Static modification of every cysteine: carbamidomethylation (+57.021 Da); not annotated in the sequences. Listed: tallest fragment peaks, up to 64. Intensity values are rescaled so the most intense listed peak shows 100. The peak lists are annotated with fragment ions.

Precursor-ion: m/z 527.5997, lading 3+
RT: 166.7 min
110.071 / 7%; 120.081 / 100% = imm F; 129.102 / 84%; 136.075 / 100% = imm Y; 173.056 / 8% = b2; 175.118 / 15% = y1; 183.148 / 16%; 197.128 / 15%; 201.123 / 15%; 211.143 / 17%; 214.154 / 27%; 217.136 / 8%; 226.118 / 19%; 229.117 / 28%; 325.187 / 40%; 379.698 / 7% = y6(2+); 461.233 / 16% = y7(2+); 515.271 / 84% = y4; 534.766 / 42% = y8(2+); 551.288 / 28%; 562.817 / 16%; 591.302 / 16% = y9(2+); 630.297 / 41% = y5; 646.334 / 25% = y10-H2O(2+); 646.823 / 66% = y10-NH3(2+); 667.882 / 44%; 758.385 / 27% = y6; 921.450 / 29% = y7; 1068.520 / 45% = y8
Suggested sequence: DGVQIFYKDWGPR - confident, 99%
Modified residues: none
Theoretical neutral mass: 1579.7783 Da
Error: -0.7 ppm
Bond coverage: 8 of 12
From protein: Non-heme chloroperoxidase (cpo, Q88FR2)
Position in protein: 8-20
Order taken from the database: D1-G2, V3-Q4, W10-P12

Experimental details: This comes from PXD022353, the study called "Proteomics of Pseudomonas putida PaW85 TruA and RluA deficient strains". The analysed material came from Pseudomonas putida KT2440. Sample details: strain: PaW85 (KT2440 isogenic); material: whole cells; genotype: wild type; medium: M9 glucose + casamino acids; time: mid-log phase. The enzyme used for digestion was trypsin. The measurements were made on LTQ Orbitrap XL.